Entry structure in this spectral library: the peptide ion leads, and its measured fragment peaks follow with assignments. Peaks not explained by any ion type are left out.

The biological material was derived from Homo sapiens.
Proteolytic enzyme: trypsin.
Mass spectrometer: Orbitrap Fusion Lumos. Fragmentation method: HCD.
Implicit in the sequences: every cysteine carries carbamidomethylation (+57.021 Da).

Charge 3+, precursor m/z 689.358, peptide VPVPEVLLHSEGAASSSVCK
[
169.134; 23.80 (a2)
197.129; 32.03 (b2)
227.103; 5.57 (int(PE))
296.197; 9.11 (b3)
307.144; 12.62 (y2)
326.171; 9.06 (int(VPE))
439.256; 7.14 (int(PEVL))
552.340; 6.80 (int(PEVLL))
590.962; 18.33 (y17^3+)
610.273; 4.92 (y12^2+)
667.309; 4.53 (y6)
738.346; 6.12 (y7)
772.892; 6.02 (y15^2+)
809.382; 2.94 (y8)
866.405; 9.14 (y9)
876.933; 5.26 (y17-H2O^2+)
877.436; 8.78 (y17-H2O^2+ 13C)
885.939; 67.63 (y17^2+)
886.440; 100.00 (y17^2+ 13C)
935.469; 11.57 (y18^2+)
935.975; 15.70 (y18^2+ 13C)
984.001; 3.89 (y19^2+)
984.500; 5.43 (y19^2+ 13C)
995.447; 5.86 (y10)
1082.478; 20.00 (y11)
1219.538; 17.94 (y12)
1332.621; 6.02 (y13)
]
Assignment confidence: secure, 99%

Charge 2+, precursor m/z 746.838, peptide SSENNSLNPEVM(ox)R
[
286.103; 6.62 (b3-H2O)
322.154; 11.05 (y2)
421.222; 8.16 (y3)
532.200; 7.32 (b5)
583.320; 39.62 (y5-CH4SO)
647.318; 100.00 (y5)
697.363; 29.25 (y6-CH4SO)
714.307; 6.15 (b7-H2O)
761.360; 49.07 (y6)
810.447; 16.44 (y7-CH4SO)
874.444; 30.59 (y7)
897.479; 16.56 (y8-CH4SO)
961.477; 27.10 (y8)
1011.523; 10.83 (y9-CH4SO)
1075.519; 16.27 (y9)
1125.564; 9.01 (y10-CH4SO)
1189.563; 8.20 (y10)
]
Assignment confidence: secure, 99%

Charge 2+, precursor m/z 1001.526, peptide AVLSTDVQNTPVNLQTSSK
[
171.113; 29.57 (b2)
284.197; 17.16 (b3)
304.114; 9.97 (int(STD))
321.177; 10.27 (y3)
371.229; 8.81 (b4)
403.182; 8.08 (int(STDV))
417.198; 15.03 (int(LSTD))
422.225; 22.72 (y4)
550.284; 21.56 (y5)
569.293; 8.30 (b6-H2O)
587.304; 20.98 (b6)
663.368; 13.81 (y6)
686.372; 10.09 (b7)
777.410; 31.30 (y7)
973.531; 98.49 (y9)
974.534; 100.00 (y9 13C)
1074.578; 26.49 (y10)
1075.581; 33.03 (y10 13C)
1171.603; 17.07 (y11-NH3)
1188.621; 39.62 (y11)
1189.623; 48.78 (y11 13C)
1299.660; 31.49 (y12-NH3)
1300.657; 44.56 (y12-NH3 13C)
1316.680; 28.25 (y12)
1415.746; 10.12 (y13)
1530.780; 10.73 (y14)
]
Assignment confidence: secure, 99%

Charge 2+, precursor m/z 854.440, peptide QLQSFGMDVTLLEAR
[
214.155; 12.12 (a2)
224.139; 11.32 (b2-H2O)
242.150; 14.26 (b2)
246.156; 12.34 (y2)
353.182; 10.44 (b3-NH3)
439.230; 9.65 (b4-H2O)
440.213; 11.95 (b4-NH3)
643.322; 9.66 (b6-H2O)
702.414; 19.01 (y6)
724.864; 9.67 (y13-H2O^2+)
801.483; 18.02 (y7)
845.433; 74.46 (p-H2O^2+)
916.511; 27.42 (y8)
1047.552; 17.38 (y9)
1104.571; 100.00 (y10)
1251.642; 43.14 (y11)
1338.672; 72.56 (y12)
1449.703; 11.65 (y13-NH3)
1466.732; 46.48 (y13)
]
Assignment confidence: secure, 99%

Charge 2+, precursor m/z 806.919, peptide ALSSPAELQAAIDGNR
[
185.128; 19.26 (b2)
627.826; 63.04 (y12^2+)
645.332; 24.77 (y6)
716.369; 36.65 (y7)
844.428; 43.43 (y8)
957.512; 44.53 (y9)
1086.554; 31.62 (y10)
1157.589; 19.64 (y11)
1254.645; 100.00 (y12)
1341.680; 18.40 (y13)
1428.707; 27.78 (y14)
]
Assignment confidence: secure, 99%